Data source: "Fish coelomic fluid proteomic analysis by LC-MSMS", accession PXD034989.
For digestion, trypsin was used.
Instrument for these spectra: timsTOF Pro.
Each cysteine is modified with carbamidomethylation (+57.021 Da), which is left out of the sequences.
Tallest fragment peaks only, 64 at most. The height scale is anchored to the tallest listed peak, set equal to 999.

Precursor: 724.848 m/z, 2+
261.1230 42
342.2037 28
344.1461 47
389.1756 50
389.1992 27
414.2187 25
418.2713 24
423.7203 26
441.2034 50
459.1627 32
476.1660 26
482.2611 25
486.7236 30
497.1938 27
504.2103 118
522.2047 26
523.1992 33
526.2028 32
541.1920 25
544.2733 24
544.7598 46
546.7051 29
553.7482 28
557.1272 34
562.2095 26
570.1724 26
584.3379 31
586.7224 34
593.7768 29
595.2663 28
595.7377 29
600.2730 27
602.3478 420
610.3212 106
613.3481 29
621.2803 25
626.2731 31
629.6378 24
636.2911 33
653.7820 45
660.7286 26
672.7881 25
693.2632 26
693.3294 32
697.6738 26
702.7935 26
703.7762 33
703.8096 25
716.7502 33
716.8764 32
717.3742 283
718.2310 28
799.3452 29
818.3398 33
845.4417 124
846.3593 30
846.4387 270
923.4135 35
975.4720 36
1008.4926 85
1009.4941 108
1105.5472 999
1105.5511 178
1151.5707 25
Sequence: DDLPYQDPSASIK [0.99]
Molecular formula: C63H97N15O24
Bond coverage: 6 of 12
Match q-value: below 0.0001
Fragment ions:
mz,ion
344.1461,b3
414.2187,y8-H2O 2+
418.2713,y4
441.2034,b4
504.2103,PYQD internal
544.2733,y10-H2O 2+
544.7598,y10-NH3 2+
584.3379,y6-H2O
602.3478,y6
717.3742,y7
845.4417,y8
1008.4926,y9
1009.4941,y9 isotope
1105.5511,y10